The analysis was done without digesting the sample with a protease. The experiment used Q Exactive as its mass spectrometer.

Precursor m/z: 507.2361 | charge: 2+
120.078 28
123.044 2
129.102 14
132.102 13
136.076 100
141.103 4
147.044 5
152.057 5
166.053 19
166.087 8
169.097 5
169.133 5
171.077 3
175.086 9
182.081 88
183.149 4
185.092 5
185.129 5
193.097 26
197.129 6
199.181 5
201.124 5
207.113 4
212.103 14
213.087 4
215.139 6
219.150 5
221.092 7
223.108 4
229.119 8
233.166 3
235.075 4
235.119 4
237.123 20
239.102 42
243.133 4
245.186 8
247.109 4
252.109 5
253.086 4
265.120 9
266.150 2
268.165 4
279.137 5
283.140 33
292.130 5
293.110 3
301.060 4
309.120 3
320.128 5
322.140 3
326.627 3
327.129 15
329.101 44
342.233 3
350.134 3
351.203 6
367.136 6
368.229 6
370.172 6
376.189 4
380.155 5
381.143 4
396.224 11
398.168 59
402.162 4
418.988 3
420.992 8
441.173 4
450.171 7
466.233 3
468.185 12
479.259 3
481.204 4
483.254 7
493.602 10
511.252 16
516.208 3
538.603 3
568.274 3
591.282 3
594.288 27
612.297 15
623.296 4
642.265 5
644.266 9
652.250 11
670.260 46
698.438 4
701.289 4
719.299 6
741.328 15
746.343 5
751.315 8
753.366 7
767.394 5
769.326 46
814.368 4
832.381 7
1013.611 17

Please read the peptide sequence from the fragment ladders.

The 2+ precursor ion, m/z 507.2361, has neutral mass 1012.458 Da.

The y ions, taken from the C-terminus, build up from water plus a proton (19.018):
y1 182.081: +163.063 = Y
y2 239.102: +57.021 = G
y3 402.162: +163.060 = Y
The whole peptide (MH+) lies 611.30 above the last y ion, matching a stretch of undetermined residues

b series, reading in from the N-terminus, initial value a proton (1.007):
b2 213.087: +212.080 = a mass that would fit D + P
b3 327.129: +114.042 = N
b4 398.168: +71.039 = A
b5 511.252: +113.084 = L/I
b6 612.297: +101.045 = T
b8 832.381: +220.084 = a mass that would fit G + Y
Interval from the last b ion to the full peptide (MH+ less H2O): 163.07 = Y

That gives {212.080}NALTYGY; these steps do not settle the rest. Read L as L or I.

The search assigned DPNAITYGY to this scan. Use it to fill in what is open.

Gap 212.080 -> DP (212.080)
The whole peptide comes to 1012.450 Da, against 1012.458 measured.

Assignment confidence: 0.99
Ion assignments:
imm Y 136.08
y1 182.08
a2 185.09
b2 213.09
y2-H2O 221.09
y2 239.10
internal PNA 283.14
b3-H2O 309.12
internal TYG 322.14
b3 327.13
a4 370.17
b4-H2O 380.16
b4-NH3 381.14
internal PNAI 396.22
b4 398.17
y3 402.16
a5 483.25
b5 511.25
b6-H2O 594.29
b6 612.30
b8-H2O 814.37
b8 832.38